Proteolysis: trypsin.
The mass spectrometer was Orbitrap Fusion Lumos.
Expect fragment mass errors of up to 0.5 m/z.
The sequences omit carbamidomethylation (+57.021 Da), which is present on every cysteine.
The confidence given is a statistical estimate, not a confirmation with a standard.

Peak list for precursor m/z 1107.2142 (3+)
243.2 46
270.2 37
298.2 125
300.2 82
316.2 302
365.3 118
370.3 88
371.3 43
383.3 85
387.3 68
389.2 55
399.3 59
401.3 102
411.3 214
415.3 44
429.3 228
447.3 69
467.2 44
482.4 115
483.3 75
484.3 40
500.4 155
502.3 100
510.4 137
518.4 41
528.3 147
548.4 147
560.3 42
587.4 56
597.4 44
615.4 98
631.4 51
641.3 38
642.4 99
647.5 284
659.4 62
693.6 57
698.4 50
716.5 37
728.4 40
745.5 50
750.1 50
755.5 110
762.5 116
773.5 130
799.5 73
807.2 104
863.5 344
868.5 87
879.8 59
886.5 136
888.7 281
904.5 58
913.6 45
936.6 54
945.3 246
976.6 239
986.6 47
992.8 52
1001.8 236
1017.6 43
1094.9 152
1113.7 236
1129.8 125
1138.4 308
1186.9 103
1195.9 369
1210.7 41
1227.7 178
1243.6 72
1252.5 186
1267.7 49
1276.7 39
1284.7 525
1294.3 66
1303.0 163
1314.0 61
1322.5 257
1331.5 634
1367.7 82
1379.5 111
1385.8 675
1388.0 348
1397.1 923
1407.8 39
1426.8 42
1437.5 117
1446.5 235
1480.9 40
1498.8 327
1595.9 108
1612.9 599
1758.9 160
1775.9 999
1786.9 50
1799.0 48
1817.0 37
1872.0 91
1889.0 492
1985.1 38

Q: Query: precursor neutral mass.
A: The calculation (m/z − 1.00728) × 3 returns 3318.621 Da.

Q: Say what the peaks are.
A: 1775.9 y16, 1397.1 y25^2, 1385.8 y13, 1331.5 y24^2, 1612.9 y15, 1284.7 y12, 1889.0 y17, 1195.9 y21^2, 1388.0 y25-18^2, 863.5 y8, 1498.8 y14, 1138.4 y20^2, 316.2 b3, 647.5 y6, 888.7 y16^2, 945.3 y17^2, 976.6 y9, 1113.7 y10, 1001.8 y18^2, 1446.5 y26^2, 429.3 b4, 411.3 b4-18, 1252.5 y22^2, 1227.7 y11, 1303.0 y23^2, 1758.9 y16-17, 500.4 a5, 1094.9 y19^2, 528.3 b5, 548.4 y5, 510.4 b5-18, 298.2 b3-18, 1437.5 b26^2 or y26-18^2, 762.5 y7, 1595.9 y29^2 or y15-17, 807.2 y15^2, 1186.9 y21-18^2, 401.3 a4, 1872.0 y17-17, 1367.7 y13-18, 799.5 b8-18, 447.3 y4, 659.4 b6, 693.6 y13^2, 631.4 a6, 698.4 b7-18, 745.5 y7-17, 750.1 y14^2, 1267.7 y12-17, 1017.6 a10, 1210.7 y11-17, 1480.9 y14-18, 1985.1 y18-17, 641.3 b6-18, 716.5 b7

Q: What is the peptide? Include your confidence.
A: EGELVMGTIDSWLIYNLTGNHITDVTNASR
Confidence: 99%
Next best: none

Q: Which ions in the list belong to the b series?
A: b3, b4, b5, b6 and b7.